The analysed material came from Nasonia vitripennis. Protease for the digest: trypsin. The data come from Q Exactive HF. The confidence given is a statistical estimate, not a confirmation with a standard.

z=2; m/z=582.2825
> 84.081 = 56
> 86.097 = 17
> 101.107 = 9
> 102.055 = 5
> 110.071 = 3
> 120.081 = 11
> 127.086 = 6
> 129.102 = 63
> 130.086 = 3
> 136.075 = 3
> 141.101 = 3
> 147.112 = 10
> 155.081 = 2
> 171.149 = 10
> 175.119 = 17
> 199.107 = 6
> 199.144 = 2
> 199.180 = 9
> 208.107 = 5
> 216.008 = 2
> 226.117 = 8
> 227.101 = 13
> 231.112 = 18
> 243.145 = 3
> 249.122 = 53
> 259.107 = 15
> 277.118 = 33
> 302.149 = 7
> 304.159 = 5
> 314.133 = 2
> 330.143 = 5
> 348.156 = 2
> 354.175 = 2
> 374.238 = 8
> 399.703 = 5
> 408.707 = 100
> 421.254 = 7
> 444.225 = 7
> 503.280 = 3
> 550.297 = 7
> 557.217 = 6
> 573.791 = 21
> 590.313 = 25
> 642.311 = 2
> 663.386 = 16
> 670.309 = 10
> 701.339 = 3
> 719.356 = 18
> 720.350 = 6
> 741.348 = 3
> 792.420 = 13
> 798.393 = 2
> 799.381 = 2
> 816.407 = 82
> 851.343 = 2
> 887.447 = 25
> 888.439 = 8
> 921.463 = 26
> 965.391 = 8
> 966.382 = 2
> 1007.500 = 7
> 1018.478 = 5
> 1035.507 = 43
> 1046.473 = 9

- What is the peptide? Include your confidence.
  EFAPESENIK, 99%

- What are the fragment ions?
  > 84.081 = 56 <imm. K-NH3>
> 86.097 = 17 <imm. L/I>
> 101.107 = 9 <imm. K>
> 102.055 = 5 <a1>
> 110.071 = 3 <?>
> 120.081 = 11 <imm. F>
> 127.086 = 6 <?>
> 129.102 = 63 <y1-H2O>
> 130.086 = 3 <y1-NH3>
> 136.075 = 3 <?>
> 141.101 = 3 <?>
> 147.112 = 10 <y1>
> 155.081 = 2 <?>
> 171.149 = 10 <?>
> 175.119 = 17 <?>
> 199.107 = 6 <int. PE-CO>
> 199.144 = 2 <?>
> 199.180 = 9 <?>
> 208.107 = 5 <?>
> 216.008 = 2 <?>
> 226.117 = 8 <?>
> 227.101 = 13 <int. PE>
> 231.112 = 18 <?>
> 243.145 = 3 <?>
> 249.122 = 53 <a2>
> 259.107 = 15 <b2-H2O>
> 277.118 = 33 <b2>
> 302.149 = 7 <?>
> 304.159 = 5 <?>
> 314.133 = 2 <int. PES>
> 330.143 = 5 <b3-H2O>
> 348.156 = 2 <b3>
> 354.175 = 2 <?>
> 374.238 = 8 <y3>
> 399.703 = 5 <y7-H2O++>
> 408.707 = 100 <y7++>
> 421.254 = 7 <?>
> 444.225 = 7 <y8++>
> 503.280 = 3 <y4>
> 550.297 = 7 <?>
> 557.217 = 6 <int. PESEN>
> 573.791 = 21 <?>
> 590.313 = 25 <y5>
> 642.311 = 2 <?>
> 663.386 = 16 <?>
> 670.309 = 10 <?>
> 701.339 = 3 <y6-H2O>
> 719.356 = 18 <y6>
> 720.350 = 6 <?>
> 741.348 = 3 <?>
> 792.420 = 13 <?>
> 798.393 = 2 <y7-H2O>
> 799.381 = 2 <y7-NH3>
> 816.407 = 82 <y7>
> 851.343 = 2 <?>
> 887.447 = 25 <y8>
> 888.439 = 8 <?>
> 921.463 = 26 <?>
> 965.391 = 8 <?>
> 966.382 = 2 <?>
> 1007.500 = 7 <?>
> 1018.478 = 5 <?>
> 1035.507 = 43 <?>
> 1046.473 = 9 <?>

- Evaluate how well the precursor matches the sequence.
  The expected m/z is 582.2826, making the error -0.1 ppm.

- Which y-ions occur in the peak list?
  y1, y3, y4, y5, y6, y7 and y8.

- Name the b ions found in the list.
  b2 and b3.

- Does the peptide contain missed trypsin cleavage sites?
  There are none.